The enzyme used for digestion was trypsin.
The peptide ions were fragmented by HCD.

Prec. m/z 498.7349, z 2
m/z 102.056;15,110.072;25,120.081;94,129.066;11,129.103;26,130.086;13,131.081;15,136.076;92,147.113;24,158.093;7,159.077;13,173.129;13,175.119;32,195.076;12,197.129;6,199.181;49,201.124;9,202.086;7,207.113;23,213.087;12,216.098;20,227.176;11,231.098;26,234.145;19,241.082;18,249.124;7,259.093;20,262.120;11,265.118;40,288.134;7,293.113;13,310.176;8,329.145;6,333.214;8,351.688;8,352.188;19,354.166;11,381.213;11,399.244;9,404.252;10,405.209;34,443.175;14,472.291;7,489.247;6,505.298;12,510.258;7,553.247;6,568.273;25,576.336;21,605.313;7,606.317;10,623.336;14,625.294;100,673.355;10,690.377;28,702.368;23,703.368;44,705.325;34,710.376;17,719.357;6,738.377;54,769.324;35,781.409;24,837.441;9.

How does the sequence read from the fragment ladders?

Precursor (2+) at m/z 498.7349: neutral mass 995.455 Da.

y ladder as read from the C-terminus, with water plus a proton (19.018) as the base:
y1 175.119: +156.101 = R
y3 405.209: +230.090 = a gap, perhaps E + T, or M + V
y4 568.273: +163.064 = Y
y5 625.294: +57.021 = G
y6 738.377: +113.083 = L/I
What is left from the last y ion to MH+: 258.09 = a mass that would fit E + E

So far the sequence reads (258.09 Da)LGY(230.090 Da)R, with masses in place of the unread parts. L stands for leucine or isoleucine, which have the same mass.

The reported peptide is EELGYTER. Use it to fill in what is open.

EE accounts for the 258.09 gap (calc. 258.085).
TE accounts for the 230.090 gap (calc. 230.090).
Calculated mass 995.456 Da; observed 995.455 Da.

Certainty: 99%
Peak labels: a1 at 102.056 | imm Y at 136.076 | y1-NH3 at 158.093 | y1 at 175.119 | a2 at 231.098 | b2-H2O at 241.082 | b2 at 259.093 | b3-H2O at 354.166 | y3 at 405.209 | y4 at 568.273 | y5 at 625.294 | y6 at 738.377